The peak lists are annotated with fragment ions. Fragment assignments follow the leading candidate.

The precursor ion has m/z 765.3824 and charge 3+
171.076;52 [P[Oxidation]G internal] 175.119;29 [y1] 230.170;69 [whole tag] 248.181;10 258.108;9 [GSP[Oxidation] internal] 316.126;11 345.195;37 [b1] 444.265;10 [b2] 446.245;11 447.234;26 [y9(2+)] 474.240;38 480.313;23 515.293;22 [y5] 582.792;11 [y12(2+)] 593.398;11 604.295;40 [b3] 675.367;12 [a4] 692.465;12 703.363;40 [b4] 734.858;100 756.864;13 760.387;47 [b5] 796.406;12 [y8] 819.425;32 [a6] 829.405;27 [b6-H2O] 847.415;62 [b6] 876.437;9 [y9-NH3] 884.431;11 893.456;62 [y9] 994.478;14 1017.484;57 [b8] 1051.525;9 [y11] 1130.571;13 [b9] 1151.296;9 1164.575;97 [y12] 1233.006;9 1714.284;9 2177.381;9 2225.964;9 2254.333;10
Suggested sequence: [TMT6plex]-DVC[Carbamidomethyl]VGSP[Oxidation]GIP[Oxidation]GTPGSHGLP[Oxidation]GR
Estimated confidence: more likely than not, 70%
Alternative assignments: none close
Observed mass: 2293.125 Da

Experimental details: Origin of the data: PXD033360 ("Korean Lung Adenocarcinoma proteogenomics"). The biological source of the sample is Homo sapiens. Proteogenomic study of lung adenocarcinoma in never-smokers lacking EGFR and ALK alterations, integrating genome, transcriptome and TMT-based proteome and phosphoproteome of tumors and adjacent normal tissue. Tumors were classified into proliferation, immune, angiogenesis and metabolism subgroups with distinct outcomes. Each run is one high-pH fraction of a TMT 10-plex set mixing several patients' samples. Sample conditions: material: lung tissue; clinical group: never-smoker lung adenocarcinoma without EGFR or ALK alteration; extract: tryptic peptides, high-pH reversed-phase fraction, global proteome; fraction: 6. The digest was prepared with trypsin. MS instrument: Q Exactive | fragmentation: HCD.